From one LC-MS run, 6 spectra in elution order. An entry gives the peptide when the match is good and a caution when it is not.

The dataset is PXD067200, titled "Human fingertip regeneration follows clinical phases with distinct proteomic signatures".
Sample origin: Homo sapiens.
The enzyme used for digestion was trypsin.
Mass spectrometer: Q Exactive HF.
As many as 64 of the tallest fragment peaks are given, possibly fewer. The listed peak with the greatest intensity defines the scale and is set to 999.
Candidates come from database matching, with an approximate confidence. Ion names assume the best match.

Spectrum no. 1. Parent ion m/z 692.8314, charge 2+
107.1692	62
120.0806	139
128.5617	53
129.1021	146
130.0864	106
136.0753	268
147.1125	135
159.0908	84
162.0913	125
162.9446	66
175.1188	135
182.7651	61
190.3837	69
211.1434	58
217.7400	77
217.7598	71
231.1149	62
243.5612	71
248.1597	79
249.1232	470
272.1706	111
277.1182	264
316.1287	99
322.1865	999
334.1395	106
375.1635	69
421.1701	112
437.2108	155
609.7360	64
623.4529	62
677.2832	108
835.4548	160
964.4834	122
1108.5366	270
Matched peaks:
ion	m/z
y_1	147.1125
y_2	248.1597
y_8	835.4548
y_9	964.4834
y_11	1108.5366
b_2	277.1182
b_3	334.1395
b_4	421.1701
y_1-18	129.1021
y_1-17	130.0864
b_3-18	316.1287
a_1	162.0913
a_2	249.1232
imm Y	136.0753
Sequence: (+26.02)-YSGSEGSTQTLTK
ID confidence: 80%

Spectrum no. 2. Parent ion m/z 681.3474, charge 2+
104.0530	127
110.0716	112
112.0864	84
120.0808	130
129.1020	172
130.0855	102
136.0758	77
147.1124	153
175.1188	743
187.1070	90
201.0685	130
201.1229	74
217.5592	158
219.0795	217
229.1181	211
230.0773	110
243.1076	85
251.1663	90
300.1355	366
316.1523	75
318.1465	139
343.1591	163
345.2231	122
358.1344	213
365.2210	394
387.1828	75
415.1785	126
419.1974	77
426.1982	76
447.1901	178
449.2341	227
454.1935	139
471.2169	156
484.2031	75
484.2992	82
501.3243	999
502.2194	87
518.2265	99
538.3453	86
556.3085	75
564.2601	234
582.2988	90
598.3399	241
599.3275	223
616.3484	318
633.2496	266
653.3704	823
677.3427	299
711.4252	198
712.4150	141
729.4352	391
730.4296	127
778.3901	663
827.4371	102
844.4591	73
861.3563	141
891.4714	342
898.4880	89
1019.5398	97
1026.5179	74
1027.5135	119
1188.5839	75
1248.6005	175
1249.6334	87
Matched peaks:
ion	m/z
y_1	175.1188
y_4	501.3243
y_5	616.3484
y_6	729.4352
y_6(2+)	365.2210
y_7	844.4591
b_2	219.0795
b_3	318.1465
b_4	447.1901
b_5	518.2265
b_6	633.2496
b_8	861.3563
y_4-17	484.2992
y_5-17	599.3275
y_6-17	712.4150
y_7-17	827.4371
y_9-17	1027.5135
b_2-18	201.0685
b_3-18	300.1355
a_4	419.1974
int(SV)	187.1070
int(VE-28)	201.1229
int(VE)	229.1181
int(SVE)	316.1523
int(VEAD)	415.1785
imm M	104.0530
imm R-17	112.0864
Sequence: MSVEADIN(+0.98)GLRR
ID confidence: 90%

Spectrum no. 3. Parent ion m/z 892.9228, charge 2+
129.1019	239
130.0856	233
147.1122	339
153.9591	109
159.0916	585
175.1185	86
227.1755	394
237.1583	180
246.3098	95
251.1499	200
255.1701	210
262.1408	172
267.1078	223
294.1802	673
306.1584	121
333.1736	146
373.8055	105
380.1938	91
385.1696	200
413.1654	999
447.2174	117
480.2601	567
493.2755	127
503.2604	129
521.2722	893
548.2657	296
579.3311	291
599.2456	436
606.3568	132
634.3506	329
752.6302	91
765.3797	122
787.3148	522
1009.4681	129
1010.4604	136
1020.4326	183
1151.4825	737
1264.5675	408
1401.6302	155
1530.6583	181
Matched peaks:
ion	m/z
y_1	147.1122
y_2	262.1408
y_3	333.1736
y_4	447.2174
y_5	548.2657
y_9	1020.4326
y_10	1151.4825
y_11	1264.5675
y_12	1401.6302
y_13	1530.6583
b_2	255.1701
b_4	521.2722
b_5	634.3506
b_8	1009.4681
y_1-18	129.1019
y_1-17	130.0856
b_2-18	237.1583
b_4-18	503.2604
a_2	227.1755
a_4	493.2755
a_5	606.3568
int(HI)	251.1499
int(EH)	267.1078
int(IEH)	380.1938
Sequence: (+42.01)-VIEHIMEDLDTNADK
ID confidence: 80%

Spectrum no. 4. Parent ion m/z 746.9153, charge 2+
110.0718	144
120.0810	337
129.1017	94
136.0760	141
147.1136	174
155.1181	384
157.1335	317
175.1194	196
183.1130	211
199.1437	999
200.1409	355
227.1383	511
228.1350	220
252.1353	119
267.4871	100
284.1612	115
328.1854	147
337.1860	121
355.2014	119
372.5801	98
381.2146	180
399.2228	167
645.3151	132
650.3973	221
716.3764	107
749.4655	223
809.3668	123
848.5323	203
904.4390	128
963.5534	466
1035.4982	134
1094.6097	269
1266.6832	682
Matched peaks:
ion	m/z
y_1	175.1194
y_5	650.3973
y_6	749.4655
y_7	848.5323
y_8	963.5534
y_9	1094.6097
y_11	1266.6832
b_2	227.1383
b_3	328.1854
b_4	399.2228
b_4-18	381.2146
a_2	199.1437
imm Y	136.0760
Sequence: (+26.02)-TVTAMDVVYALKR
ID confidence: 70%

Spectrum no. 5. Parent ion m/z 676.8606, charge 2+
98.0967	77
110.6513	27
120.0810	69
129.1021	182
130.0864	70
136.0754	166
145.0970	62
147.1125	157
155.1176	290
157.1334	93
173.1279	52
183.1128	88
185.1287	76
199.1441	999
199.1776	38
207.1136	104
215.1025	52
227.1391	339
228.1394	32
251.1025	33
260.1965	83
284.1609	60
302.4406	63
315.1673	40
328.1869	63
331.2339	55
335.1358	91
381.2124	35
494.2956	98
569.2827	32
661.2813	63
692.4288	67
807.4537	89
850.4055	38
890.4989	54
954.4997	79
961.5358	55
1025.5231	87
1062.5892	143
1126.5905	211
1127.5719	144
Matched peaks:
ion	m/z
y_1	147.1125
y_2	260.1965
y_3	331.2339
y_4	494.2956
y_6	692.4288
y_7	807.4537
y_8	954.4997
y_9	1025.5231
y_10	1126.5905
b_2	227.1391
b_3	328.1869
b_6	661.2813
y_1-18	129.1021
y_1-17	130.0864
y_8-64	890.4989
y_9-64	961.5358
b_4-18	381.2124
a_2	199.1441
int(AL-28)	157.1334
int(AL)	185.1287
int(DV)	215.1025
imm Y	136.0754
Sequence: (+26.02)-TVTAM(+15.99)DVVYALK
ID confidence: 80%

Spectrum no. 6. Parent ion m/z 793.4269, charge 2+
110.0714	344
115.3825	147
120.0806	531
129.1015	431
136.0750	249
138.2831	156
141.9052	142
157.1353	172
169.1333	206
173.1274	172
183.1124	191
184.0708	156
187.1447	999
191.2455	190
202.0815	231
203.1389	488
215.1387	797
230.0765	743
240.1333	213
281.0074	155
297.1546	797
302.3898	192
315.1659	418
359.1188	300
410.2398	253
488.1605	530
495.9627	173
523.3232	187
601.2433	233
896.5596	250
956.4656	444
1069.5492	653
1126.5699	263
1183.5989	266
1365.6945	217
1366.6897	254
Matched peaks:
ion	m/z
y_2	203.1389
b_2	230.0765
b_3	359.1188
b_4	488.1605
b_5	601.2433
b_8	956.4656
b_9	1069.5492
b_10	1126.5699
b_11	1183.5989
b_13-18	1365.6945
b_13-17	1366.6897
a_2	202.0815
int(GGVT)	315.1659
Sequence: NDEELNKLLGGVTIA
ID confidence: 99%
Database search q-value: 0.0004 | Specificity: one end was not made by the enzyme